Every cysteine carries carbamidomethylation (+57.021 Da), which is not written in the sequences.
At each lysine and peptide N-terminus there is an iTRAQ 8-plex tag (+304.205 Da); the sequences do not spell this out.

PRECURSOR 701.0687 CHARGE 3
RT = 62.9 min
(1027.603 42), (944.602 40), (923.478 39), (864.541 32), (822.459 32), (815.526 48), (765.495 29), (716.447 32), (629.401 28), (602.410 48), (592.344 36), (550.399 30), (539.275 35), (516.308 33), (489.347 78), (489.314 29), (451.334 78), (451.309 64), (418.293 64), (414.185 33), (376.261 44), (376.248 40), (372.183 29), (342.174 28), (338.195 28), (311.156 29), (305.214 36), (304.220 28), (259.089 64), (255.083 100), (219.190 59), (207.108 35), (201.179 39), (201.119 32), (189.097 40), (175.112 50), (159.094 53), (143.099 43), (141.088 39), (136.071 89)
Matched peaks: {"b1": 418.293, "b3": 602.410, "b5": 815.526, "y4": 516.308, "y5": 629.401}
Ranking:
  LALVNEMYFSIILDR, 90%
Theoretical neutral mass: 2100.1596 Da | Explained intensity: 13% | Measured neutral mass: 2100.184 Da

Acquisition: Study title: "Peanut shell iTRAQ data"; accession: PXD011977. The biological material was derived from Arachis hypogaea. Experimental condition: run type: fraction series; material: shell; extract: high-pH reversed-phase peptide fraction; itraq channels: mixed treatment conditions. The digestion used trypsin. The instrument in this experiment was TripleTOF 5600.